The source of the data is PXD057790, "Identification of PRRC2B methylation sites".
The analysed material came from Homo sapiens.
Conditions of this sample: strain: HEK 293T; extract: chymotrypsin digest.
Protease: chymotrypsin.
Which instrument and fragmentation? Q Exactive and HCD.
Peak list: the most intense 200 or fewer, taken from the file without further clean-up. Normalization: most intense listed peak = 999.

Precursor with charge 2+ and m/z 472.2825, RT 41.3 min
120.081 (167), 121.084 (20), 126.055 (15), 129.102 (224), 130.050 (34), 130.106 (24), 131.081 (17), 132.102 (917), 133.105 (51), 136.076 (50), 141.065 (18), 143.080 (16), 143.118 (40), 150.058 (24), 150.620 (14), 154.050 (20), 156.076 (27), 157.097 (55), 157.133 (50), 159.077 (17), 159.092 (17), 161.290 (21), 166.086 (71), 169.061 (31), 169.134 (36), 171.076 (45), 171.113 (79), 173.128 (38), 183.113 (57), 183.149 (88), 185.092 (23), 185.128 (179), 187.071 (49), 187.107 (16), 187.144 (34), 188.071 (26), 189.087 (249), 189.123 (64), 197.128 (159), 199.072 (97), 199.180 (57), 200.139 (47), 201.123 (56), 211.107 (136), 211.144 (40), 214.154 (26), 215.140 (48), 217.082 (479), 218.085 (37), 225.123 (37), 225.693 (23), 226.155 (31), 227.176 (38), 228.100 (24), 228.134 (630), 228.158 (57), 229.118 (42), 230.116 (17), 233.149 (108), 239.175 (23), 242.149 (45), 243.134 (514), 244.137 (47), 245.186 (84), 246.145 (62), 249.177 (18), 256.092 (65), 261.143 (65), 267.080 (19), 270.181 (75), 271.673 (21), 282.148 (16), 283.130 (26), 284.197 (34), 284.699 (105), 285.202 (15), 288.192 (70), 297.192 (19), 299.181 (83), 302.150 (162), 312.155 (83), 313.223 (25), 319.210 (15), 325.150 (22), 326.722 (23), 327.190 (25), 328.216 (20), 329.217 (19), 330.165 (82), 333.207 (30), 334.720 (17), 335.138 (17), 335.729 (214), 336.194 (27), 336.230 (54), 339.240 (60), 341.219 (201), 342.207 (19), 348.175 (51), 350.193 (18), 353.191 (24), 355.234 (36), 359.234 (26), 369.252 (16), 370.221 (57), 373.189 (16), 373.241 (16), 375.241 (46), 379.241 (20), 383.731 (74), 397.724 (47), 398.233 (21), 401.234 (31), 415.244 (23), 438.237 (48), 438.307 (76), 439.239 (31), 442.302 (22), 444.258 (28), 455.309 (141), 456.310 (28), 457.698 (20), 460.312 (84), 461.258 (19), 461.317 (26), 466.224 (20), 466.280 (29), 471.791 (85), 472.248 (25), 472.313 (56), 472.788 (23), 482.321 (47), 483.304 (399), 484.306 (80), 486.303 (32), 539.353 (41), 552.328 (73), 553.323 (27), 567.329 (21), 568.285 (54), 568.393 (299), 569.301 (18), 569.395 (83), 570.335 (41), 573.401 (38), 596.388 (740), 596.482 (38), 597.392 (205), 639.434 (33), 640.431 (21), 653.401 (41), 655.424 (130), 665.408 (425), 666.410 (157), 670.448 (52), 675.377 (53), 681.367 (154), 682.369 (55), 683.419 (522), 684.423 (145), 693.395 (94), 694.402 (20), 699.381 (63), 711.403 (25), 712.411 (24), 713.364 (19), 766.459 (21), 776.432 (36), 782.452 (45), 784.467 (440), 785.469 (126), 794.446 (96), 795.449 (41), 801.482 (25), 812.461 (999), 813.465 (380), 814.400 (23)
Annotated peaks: y1 (132.10) | y1 13C (133.11) | b2 (143.08) | internal AI-28 (157.13) | internal IS-28 (173.13) | internal IS-18 (183.11) | internal AI (185.13) | internal SE-28 (189.09) | internal SE-18 (199.07) | internal II-28 (199.18) | internal IS (201.12) | internal SE (217.08) | internal SE 13C (218.09) | internal II (227.18) | b5-18^2 (233.15) | y2-18 (243.13) | y2-18 13C (244.14) | y2 (261.14) | b3 (299.18) | y3-18 (330.17) | b7-18^2 (333.21) | y3 (348.18) | b4-17 (353.19) | b4 (370.22) | a5 (455.31) | a5 13C (456.31) | y4 (461.26) | b5-17 (466.28) | b5 (483.30) | b5 13C (484.31) | a6 (568.39) | a6 13C (569.40) | b6 (596.39) | b6 13C (597.39) | a7 (655.42) | b7-18 (665.41) | b7-18 13C (666.41) | b7 (683.42) | b7 13C (684.42) | a8 (784.47) | a8 13C (785.47) | b8-18 (794.45) | b8-18 13C (795.45) | y7 (801.48) | b8 (812.46) | b8 13C (813.47)
Peptide matches:
  AARAIISEL (0.99)
Chemical formula: C41H74N12O13 | Monoisotopic mass: 942.5498 Da | Matched intensity: 58% | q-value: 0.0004 | Taxon: Homo sapiens | Order not shown by the fragments: none
Probably mixed in: EGSPIKVTL [z=2] - b2 (187.07) | y4 (460.31) | y5 (573.40) | y6 (670.45) | b7 (711.40)